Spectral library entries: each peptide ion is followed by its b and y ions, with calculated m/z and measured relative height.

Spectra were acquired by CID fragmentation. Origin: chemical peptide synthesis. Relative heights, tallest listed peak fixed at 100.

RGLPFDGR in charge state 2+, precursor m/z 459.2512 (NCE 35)
175.1190 (2) [y1]
212.6370 (1) [b4^2+]
214.1299 (1) [b2]
232.1404 (73) [y2]
286.1712 (1) [b5^2+]
296.1479 (1) [y5^2+]
327.2139 (3) [b3]
347.1674 (1) [y3]
352.6899 (1) [y6^2+]
372.1954 (1) [b7^2+]
381.2007 (1) [y7^2+]
424.2667 (1) [b4]
494.2358 (1) [y4]
571.3351 (2) [b5]
591.2885 (3) [y5]
686.3621 (100) [b6]
704.3726 (1) [y6]
743.3835 (2) [b7]
761.3940 (5) [y7]

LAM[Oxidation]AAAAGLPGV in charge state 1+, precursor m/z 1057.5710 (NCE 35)
385.2445 (1) [y4]
403.2010 (1) [b4]
442.2660 (1) [y5]
474.2381 (1) [b5]
513.3031 (1) [y6]
545.2752 (2) [b6]
584.3402 (2) [y7]
616.3123 (3) [b7]
655.3774 (2) [y8]
673.3338 (13) [b8]
726.4145 (1) [y9]
786.4178 (100) [b9]
873.4499 (1) [y10]
883.4706 (2) [b10]
940.4921 (5) [b11]

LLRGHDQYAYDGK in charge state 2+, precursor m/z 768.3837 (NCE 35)
227.1754 (1) [b2]
319.1612 (11) [y3]
383.2765 (6) [b3]
410.7249 (5) [b7^2+]
440.2980 (4) [b4]
480.2089 (1) [y8^2+]
482.2245 (17) [y4]
492.2565 (10) [b8^2+]
527.7751 (26) [b9^2+]
553.2617 (16) [y5]
577.2491 (14) [y10^2+]
577.3569 (14) [b5]
609.3067 (10) [b10^2+]
655.2996 (11) [y11^2+]
666.8202 (44) [b11^2+]
692.3839 (100) [b6]
695.3309 (24) [b12^2+]
716.3250 (16) [y6]
820.4424 (16) [b7]
844.3835 (38) [y7]
959.4105 (9) [y8]
983.5057 (22) [b8]
1054.5428 (36) [b9]
1096.4694 (4) [y9]
1153.4908 (14) [y10]
1217.6062 (31) [b10]
1332.6332 (66) [b11]
1389.6545 (13) [b12]

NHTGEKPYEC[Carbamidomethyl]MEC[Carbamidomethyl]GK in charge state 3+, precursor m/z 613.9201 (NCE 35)
177.0820 (1) [b3^2+]
204.1343 (1) [y2]
247.1074 (1) [y4^2+]
252.1091 (17) [b2]
270.1141 (1) [b5^2+]
334.1616 (1) [b6^2+]
353.1568 (3) [b3]
364.1649 (6) [y3]
410.1783 (1) [b4]
457.1642 (1) [y7^2+]
464.2196 (1) [b8^2+]
493.2075 (5) [y4]
528.7409 (2) [b9^2+]
539.2208 (2) [b5]
587.2223 (17) [y9^2+]
624.2480 (3) [y5]
651.2698 (7) [y10^2+]
667.3158 (2) [b6]
674.2764 (1) [b11^2+]
715.7911 (2) [y11^2+]
738.7977 (4) [b12^2+]
744.3018 (59) [y12^2+]
764.3686 (1) [b7]
784.2786 (8) [y6]
794.8256 (100) [y13^2+]
818.8130 (1) [b13^2+]
847.3238 (4) [b14^2+]
863.3551 (1) [y14^2+]
913.3212 (4) [y7]
927.4319 (1) [b8]
1056.4745 (1) [b9]
1076.3845 (1) [y8]
1173.4374 (7) [y9]
1301.5323 (1) [y10]
1347.5457 (1) [b11]

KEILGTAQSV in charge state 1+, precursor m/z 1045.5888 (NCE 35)
333.1768 (2) [y3]
371.2289 (6) [b3]
404.2140 (1) [y4]
484.3130 (21) [b4]
505.2617 (2) [y5]
541.3344 (12) [b5]
562.2831 (7) [y6]
642.3821 (24) [b6]
675.3672 (23) [y7]
713.4192 (59) [b7]
788.4512 (17) [y8]
841.4778 (100) [b8]
917.4938 (5) [y9]
928.5098 (72) [b9]

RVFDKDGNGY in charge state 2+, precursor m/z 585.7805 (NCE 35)
182.0812 (10) [y1]
239.1026 (14) [y2]
256.1768 (5) [b2]
327.1481 (2) [y6^2+]
353.1456 (4) [y3]
381.2007 (4) [b6^2+]
384.6616 (1) [y7^2+]
403.2452 (18) [b3]
409.7114 (15) [b7^2+]
410.1670 (15) [y4]
458.1958 (32) [y8^2+]
466.7329 (17) [b8^2+]
495.2436 (77) [b9^2+]
518.2722 (100) [b4]
525.1940 (8) [y5]
646.3671 (18) [b5]
653.2889 (53) [y6]
761.3940 (38) [b6]
768.3159 (5) [y7]
818.4155 (11) [b7]
915.3843 (36) [y8]
932.4584 (3) [b8]
989.4799 (14) [b9]
1014.4527 (7) [y9]